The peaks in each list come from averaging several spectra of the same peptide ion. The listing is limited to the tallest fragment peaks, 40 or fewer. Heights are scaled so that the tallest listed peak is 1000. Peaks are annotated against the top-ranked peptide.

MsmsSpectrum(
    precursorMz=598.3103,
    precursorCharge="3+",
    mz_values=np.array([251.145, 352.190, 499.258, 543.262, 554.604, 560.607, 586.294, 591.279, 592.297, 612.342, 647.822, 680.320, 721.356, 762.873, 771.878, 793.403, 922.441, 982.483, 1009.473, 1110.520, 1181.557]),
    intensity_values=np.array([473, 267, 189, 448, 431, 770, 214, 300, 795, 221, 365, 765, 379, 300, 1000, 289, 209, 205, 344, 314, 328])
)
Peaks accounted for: y4 = 543.262 | y5 = 680.320 | y6 = 793.403 | y7 = 922.441 | y8 = 1009.473 | y9 = 1110.520 | y10 = 1181.557 | y10^2 = 591.279 | y11^2 = 647.822 | y12^2 = 721.356 | y13^2 = 771.878 | y14^3 = 560.607 | b2 = 251.145 | b3 = 352.190 | b4 = 499.258 | b5 = 612.342 | y13-H2O^2 = 762.873 | b9-H2O = 982.483 | prec-H2O^3 = 592.297
Proposed peptide: IHTFIATSEIHMQHK
Assignment confidence: 99%
PTMs: none; Molecular formula: C80H125N23O22S; Bond coverage: 11 of 14

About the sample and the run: Source organism: Zea mays. Fragmentation: CID.